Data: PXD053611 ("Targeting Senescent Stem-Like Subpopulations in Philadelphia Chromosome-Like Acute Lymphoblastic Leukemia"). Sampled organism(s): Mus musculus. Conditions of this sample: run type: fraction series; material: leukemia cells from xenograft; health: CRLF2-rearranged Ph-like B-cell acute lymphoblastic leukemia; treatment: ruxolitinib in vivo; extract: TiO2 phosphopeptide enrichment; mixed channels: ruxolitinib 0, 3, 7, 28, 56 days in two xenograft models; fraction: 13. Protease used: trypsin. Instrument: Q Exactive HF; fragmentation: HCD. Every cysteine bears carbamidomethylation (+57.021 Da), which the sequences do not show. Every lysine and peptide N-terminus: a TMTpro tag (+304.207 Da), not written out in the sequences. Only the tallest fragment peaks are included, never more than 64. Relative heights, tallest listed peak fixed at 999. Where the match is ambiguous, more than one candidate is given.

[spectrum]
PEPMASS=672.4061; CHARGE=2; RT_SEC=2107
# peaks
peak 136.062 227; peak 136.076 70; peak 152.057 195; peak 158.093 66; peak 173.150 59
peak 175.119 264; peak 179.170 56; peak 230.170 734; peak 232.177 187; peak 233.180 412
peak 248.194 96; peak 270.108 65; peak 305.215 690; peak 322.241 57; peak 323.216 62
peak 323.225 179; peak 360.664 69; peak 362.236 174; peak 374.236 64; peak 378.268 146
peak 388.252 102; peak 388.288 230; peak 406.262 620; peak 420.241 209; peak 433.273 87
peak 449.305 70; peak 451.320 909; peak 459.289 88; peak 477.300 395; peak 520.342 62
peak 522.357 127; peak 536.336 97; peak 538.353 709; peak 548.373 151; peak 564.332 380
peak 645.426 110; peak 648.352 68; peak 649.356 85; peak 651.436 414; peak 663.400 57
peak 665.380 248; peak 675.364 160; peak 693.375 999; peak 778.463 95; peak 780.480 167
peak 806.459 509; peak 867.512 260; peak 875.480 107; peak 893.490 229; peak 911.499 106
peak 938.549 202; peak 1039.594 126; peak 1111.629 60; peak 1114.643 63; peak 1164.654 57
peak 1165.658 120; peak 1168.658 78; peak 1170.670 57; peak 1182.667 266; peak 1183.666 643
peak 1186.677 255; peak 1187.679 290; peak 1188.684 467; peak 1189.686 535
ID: TASELSK
Estimated confidence: very strong
Modifications: only the fixed ones
Elemental formula: C46[13C]14H104N10[15N]4O19
Calculated mass: 1342.7953 Da
Mass error: +1.7 ppm
Matched intensity: 51%
Bonds covered: 6 of 6
Residues whose order the peaks leave open: none
Matched peaks:
- 451.320: y1
- 538.353: y2
- 651.436: y3
- 780.480: y4
- 867.512: y5
- 938.549: y6
- 406.262: b1
- 477.300: b2
- 564.332: b3
- 693.375: b4
- 806.459: b5
- 893.490: b6
- 520.342: y2-H2O
- 459.289: b2-H2O
- 675.364: b4-H2O
- 875.480: b6-H2O
- 378.268: a1
- 449.305: a2
- 536.336: a3
- 665.380: a4
- 778.463: a5
- 663.400: parent-H2O²⁺
- 305.215: intact tag